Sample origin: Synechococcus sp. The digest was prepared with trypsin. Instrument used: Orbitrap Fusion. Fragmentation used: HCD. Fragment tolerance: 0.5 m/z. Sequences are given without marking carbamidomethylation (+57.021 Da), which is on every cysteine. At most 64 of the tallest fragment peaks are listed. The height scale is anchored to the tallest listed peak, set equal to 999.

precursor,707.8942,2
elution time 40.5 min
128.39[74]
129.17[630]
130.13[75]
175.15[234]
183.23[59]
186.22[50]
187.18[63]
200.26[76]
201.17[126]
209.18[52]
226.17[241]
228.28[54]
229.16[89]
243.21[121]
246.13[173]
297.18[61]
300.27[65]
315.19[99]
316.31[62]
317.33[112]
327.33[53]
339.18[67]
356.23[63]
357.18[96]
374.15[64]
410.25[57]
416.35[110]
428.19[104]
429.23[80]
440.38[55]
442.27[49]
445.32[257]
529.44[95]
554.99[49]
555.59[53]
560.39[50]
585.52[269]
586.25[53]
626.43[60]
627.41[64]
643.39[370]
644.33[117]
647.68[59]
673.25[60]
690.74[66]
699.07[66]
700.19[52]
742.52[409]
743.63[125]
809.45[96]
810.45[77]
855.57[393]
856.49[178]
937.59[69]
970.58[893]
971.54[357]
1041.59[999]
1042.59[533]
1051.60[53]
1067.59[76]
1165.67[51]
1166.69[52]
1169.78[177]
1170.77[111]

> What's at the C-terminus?
Arginine (R).

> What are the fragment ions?
y1 +R = 175.15 | y3 +AA = 317.33 | y4 +V = 416.35 | y5 +L = 529.44 | y6 +N = 643.39 | y7 +V = 742.52 | y8 +L = 855.57 | y9 +D = 970.58 | y10 +A = 1041.59 | y11 +K = 1169.78 | b3 +MNK = 374.15 | b4 +A = 445.32 | b5 +D = 560.39 | b6 +L = 673.25 | y3-NH3 = 300.27 | y6-NH3 = 626.43 | b3-H2O = 356.23 | b3-NH3 = 357.18 | b4-NH3 = 428.19 | y2-NH3 or b2-NH3 = 229.16 | b2 or y2 = 246.13 | y11^2 or b11^2 = 585.52 | precursor-H2O^2 = 699.07 | y6 13C = 644.33 | y7 13C = 743.63 | y8 13C = 856.49 | y9 13C = 971.54 | y10 13C = 1042.59 | y11 13C = 1170.77

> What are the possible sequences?
MNKADLVNLVAAR
Assignment confidence: 0.99
Lower-ranked matches: none in contention

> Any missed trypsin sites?
1 missed, following K3.

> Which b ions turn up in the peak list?
b3, b4, b5 and b6.